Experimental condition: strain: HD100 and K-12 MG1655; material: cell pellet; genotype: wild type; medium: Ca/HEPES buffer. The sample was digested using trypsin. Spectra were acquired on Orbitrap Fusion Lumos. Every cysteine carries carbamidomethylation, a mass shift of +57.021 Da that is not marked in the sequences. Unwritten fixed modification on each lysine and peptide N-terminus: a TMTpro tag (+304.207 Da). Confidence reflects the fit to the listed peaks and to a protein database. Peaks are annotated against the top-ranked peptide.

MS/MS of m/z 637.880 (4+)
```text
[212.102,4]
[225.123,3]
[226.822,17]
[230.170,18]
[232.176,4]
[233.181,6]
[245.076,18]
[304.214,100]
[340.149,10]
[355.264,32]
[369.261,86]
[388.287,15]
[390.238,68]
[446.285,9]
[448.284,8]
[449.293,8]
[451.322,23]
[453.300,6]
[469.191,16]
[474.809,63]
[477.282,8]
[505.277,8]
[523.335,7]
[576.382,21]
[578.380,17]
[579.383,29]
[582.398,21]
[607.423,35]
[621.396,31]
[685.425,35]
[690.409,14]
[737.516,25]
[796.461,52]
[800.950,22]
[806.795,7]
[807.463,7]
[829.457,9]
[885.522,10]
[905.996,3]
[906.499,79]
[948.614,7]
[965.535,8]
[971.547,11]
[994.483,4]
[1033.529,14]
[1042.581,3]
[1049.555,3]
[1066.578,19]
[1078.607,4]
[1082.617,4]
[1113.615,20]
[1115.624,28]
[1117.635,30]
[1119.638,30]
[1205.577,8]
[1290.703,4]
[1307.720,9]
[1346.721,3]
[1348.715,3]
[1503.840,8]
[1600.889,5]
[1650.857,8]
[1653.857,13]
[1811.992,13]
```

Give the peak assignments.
{"607.423": "y2 +KR", "304.214": "y2(2+)", "390.238": "y4(2+) +GD", "965.535": "y6 +AD", "1066.578": "y7 +T", "1307.720": "y9 +QI", "1503.840": "y11 +PV", "1600.889": "y12 +P", "800.950": "y12(2+)", "829.457": "y13(2+) +G", "1811.992": "y15 +PG", "906.499": "y15(2+)", "737.516": "b1 +K", "369.261": "b1(2+)", "948.614": "b4 +PGG", "474.809": "b4(2+)", "523.335": "b5(2+) +P", "621.396": "b7(2+) +PV", "685.425": "b8(2+) +Q", "885.522": "b12(2+)", "971.547": "b14(2+) +GD", "1049.555": "y7-NH3", "1290.703": "y9-NH3", "212.102": "int PGG", "505.277": "int PGGPPV"}

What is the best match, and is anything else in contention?
KPGGPPVQITADGDKR (confidence 99%)

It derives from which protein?
Uncharacterized protein (Bd2573, Q6MK40), residues 90 to 105.